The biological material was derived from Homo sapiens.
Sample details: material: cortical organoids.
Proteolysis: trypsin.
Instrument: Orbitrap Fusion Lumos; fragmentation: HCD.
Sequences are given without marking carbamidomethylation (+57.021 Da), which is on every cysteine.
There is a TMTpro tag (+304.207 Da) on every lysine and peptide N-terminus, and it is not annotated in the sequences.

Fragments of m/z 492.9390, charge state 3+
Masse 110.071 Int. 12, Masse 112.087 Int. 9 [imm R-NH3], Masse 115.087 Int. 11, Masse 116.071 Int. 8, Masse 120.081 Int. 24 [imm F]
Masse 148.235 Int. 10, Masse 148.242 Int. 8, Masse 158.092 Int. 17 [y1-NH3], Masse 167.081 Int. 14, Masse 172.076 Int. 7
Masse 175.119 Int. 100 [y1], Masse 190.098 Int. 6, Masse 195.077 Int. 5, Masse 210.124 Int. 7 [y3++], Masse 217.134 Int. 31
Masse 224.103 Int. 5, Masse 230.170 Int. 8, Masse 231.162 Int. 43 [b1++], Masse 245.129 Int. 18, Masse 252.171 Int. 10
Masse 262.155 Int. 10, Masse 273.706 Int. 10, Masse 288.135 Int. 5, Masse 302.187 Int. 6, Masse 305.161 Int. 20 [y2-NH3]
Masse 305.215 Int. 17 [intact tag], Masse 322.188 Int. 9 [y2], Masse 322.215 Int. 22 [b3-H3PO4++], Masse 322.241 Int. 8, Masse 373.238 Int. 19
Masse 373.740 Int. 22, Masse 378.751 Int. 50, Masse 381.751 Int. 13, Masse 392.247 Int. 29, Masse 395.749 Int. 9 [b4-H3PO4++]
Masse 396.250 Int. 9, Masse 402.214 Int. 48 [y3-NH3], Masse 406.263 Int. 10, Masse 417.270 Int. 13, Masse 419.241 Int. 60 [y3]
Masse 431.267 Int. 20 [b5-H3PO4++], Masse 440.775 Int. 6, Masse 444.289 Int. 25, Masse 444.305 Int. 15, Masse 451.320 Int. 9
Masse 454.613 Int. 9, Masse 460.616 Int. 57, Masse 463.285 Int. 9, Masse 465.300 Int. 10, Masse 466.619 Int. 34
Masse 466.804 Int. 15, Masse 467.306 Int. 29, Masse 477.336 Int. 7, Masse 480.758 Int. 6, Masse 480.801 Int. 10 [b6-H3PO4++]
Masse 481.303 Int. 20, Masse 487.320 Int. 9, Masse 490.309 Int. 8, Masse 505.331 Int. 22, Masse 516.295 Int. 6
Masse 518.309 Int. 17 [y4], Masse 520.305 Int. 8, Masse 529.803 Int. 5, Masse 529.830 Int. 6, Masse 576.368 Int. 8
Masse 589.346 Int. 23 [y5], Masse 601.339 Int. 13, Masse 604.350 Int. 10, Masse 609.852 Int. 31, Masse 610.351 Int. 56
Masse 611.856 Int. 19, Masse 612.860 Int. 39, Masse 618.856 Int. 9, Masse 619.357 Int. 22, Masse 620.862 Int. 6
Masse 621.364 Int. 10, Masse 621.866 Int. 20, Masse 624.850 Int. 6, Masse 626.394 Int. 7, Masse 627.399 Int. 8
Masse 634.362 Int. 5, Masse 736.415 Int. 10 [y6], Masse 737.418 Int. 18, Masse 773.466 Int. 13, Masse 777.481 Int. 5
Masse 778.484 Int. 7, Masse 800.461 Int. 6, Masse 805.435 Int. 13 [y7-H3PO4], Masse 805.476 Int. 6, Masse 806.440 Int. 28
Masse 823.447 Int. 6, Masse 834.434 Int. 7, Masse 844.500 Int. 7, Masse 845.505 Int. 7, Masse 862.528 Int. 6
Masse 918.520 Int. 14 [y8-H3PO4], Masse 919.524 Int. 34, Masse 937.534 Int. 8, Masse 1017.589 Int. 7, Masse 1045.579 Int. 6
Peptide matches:
1) RLS(+79.97)FAVPFR (99%)
Mods: phosphorylation on S3
Matched intensity: 31%
Cleavages seen: 7 of 8
Source protein: DNA-dependent protein kinase catalytic subunit (PRKDC, P78527)
Organism: Homo sapiens
Order not shown by the fragments: L2-S3